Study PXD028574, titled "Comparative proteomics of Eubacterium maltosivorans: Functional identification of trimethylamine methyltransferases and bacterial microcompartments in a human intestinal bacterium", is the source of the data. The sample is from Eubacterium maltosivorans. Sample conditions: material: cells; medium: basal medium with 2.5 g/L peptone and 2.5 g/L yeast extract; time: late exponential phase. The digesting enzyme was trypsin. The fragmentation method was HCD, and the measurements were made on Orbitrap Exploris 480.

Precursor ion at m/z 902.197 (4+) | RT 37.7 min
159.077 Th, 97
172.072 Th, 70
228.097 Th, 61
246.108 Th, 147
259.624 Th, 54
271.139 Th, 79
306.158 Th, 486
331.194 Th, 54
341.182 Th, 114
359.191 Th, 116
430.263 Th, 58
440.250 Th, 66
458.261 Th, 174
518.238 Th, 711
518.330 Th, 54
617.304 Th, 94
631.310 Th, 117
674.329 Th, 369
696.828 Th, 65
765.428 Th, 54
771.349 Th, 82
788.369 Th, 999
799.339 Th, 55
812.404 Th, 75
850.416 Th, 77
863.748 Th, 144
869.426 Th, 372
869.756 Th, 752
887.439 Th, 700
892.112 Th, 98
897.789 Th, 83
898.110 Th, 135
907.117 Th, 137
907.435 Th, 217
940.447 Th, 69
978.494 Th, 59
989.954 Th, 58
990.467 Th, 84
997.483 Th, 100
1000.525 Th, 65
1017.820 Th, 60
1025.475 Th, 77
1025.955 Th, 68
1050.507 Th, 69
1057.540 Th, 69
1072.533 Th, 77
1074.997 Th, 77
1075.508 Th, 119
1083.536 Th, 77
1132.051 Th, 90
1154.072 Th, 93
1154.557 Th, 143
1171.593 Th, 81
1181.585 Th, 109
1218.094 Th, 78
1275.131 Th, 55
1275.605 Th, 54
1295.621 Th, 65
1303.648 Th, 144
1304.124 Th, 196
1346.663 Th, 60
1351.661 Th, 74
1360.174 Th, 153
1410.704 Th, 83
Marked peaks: 306.158 is y2 +MR, 518.238 is y4 +PD, 259.624 is y4 2+, 617.304 is y5 +V, 674.329 is y6 +G, 788.369 is y7 +N, 887.439 is y8 +V, 1000.525 is y9 +L, 1057.540 is y10 +G, 1171.593 is y11 +N, 159.077 is b2 +TG, 246.108 is b3 +S, 359.191 is b4 +L, 458.261 is b5 +V, 765.428 is b8 +VAH, 631.310 is b12 2+, 696.828 is b13 2+ +M, 1072.533 is b19 2+, 1154.072 is b20 2+ +Y, 1218.094 is b21 2+ +Q, 812.404 is b21 3+, 1275.131 is b22 2+ +N, 850.416 is b22 3+, 1303.648 is b23 2+ +G, 869.426 is b23 3+, 1360.174 is b24 2+ +L, 907.117 is b24 3+, 771.349 is y7-NH3, 1154.557 is y11-NH3, 228.097 is b3-H2O, 341.182 is b4-H2O, 440.250 is b5-H2O, 1351.661 is b24-NH3 2+, 430.263 is a5, 172.072 is int(NG), 271.139 is int(VNG), 869.756 is b23 3+ isotope
Best candidate: TGSLVVAHTEHEMMKLHELYQNGLVNGVPDMR (very strong)
Theoretical neutral mass: 3604.7589 Da; Matched intensity: 75%; Bond coverage: 18 of 31; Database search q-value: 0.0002; Residues the ladder does not order: T1-G2, V6-H8, T9-E12, M14-L19, P29-D30, M31-R32